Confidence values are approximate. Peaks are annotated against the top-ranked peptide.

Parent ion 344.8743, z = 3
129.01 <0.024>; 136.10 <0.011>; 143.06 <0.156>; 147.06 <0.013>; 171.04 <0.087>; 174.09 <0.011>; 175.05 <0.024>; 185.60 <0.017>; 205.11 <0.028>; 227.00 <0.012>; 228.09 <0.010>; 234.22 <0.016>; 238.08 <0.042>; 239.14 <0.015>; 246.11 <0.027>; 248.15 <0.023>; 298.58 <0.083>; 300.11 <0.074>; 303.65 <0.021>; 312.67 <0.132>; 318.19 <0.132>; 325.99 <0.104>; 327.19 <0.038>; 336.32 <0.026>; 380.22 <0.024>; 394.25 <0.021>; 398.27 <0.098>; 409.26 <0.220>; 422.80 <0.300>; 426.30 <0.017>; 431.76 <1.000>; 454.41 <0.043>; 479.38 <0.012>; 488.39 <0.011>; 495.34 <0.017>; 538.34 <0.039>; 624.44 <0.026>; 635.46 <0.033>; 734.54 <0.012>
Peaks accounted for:
246.11 → y2+ +VK
409.26 → y3+ +Y
205.11 → y3++
538.34 → y4+ +E
635.46 → y5+ +P
318.19 → y5++
431.76 → y7++ +KV
325.99 → y8+++ +L
171.04 → b2+ +GL
398.27 → b4+ +KV
495.34 → b5+ +P
248.15 → b5++
624.44 → b6+ +E
312.67 → b6++
394.25 → b7++ +Y
422.80 → y7-H2O++
380.22 → b4-H2O+
303.65 → b6-H2O++
143.06 → a2+
Hits:
#1 GLKVPEYVK 99%
Mods: none
Molecular formula: C49H81N11O13
Calculated monoisotopic mass: 1031.6015 Da
Precursor error: -0.4 ppm
Bonds covered: 6 of 8
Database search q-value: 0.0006
Taxon: Staphylococcus aureus
Precursor neutral mass: 1031.601 Da

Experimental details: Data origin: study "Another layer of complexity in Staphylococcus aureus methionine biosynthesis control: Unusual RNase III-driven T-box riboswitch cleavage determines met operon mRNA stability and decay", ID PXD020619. This one is from Staphylococcus aureus subsp. aureus str. Newman. Protease for the digest: trypsin. MS2 resolution: low (0.5 m/z tolerance).